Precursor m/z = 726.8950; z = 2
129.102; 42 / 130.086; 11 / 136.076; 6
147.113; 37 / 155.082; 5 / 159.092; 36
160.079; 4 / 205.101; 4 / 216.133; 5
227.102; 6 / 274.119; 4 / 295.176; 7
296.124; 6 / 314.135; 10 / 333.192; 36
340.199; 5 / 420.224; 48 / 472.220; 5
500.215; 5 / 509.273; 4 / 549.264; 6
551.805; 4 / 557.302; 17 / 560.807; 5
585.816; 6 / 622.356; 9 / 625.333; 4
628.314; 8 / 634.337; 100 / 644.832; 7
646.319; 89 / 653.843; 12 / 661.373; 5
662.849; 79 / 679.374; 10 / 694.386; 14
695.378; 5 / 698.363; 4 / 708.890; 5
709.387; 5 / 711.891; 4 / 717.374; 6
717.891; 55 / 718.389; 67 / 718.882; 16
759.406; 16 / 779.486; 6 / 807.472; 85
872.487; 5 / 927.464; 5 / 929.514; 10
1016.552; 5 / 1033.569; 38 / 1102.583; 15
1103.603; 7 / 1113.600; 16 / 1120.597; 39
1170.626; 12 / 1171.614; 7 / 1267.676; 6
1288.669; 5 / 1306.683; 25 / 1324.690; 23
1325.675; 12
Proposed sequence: KGPGPSGLLPESWK
How sure: 99%
PTMs: none; Monoisotopic mass: 1451.7773 Da; Backbone bonds with an ion: 13 of 13; Measured neutral mass: 1451.775 Da
Fragment ions:
| m/z | ion |
|---|---|
| 129.102 | y1-H2O |
| 130.086 | y1-NH3 |
| 147.113 | y1 |
| 155.082 | GP internal |
| 159.092 | imm. W |
| 227.102 | PE internal |
| 274.119 | SW internal |
| 296.124 | PES-H2O internal |
| 314.135 | PES internal |
| 333.192 | y2 |
| 340.199 | b4 |
| 420.224 | y3 |
| 500.215 | PESW internal |
| 509.273 | PGPSGL internal |
| 549.264 | y4 |
| 551.805 | b12-H2O++ |
| 557.302 | y10++ |
| 560.807 | b12++ |
| 585.816 | y11++ |
| 625.333 | y12-H2O++ |
| 628.314 | y5-H2O |
| 634.337 | y12++ |
| 644.832 | b13-H2O++ |
| 646.319 | y5 |
| 653.843 | b13++ |
| 662.849 | y13++ |
| 694.386 | b8 |
| 717.891 | precursor-H2O++ |
| 718.389 | precursor-NH3++ |
| 759.406 | y6 |
| 807.472 | b9 |
| 872.487 | y7 |
| 929.514 | y8 |
| 1016.552 | y9 |
| 1033.569 | b11 |
| 1102.583 | b12-H2O |
| 1113.600 | y10 |
| 1120.597 | b12 |
| 1170.626 | y11 |
| 1267.676 | y12 |
| 1288.669 | b13-H2O |
| 1306.683 | b13 |
| 1324.690 | y13 |

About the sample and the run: Recorded for this sample: run type: standard. The fragments were produced by HCD. Material: synthetic peptides.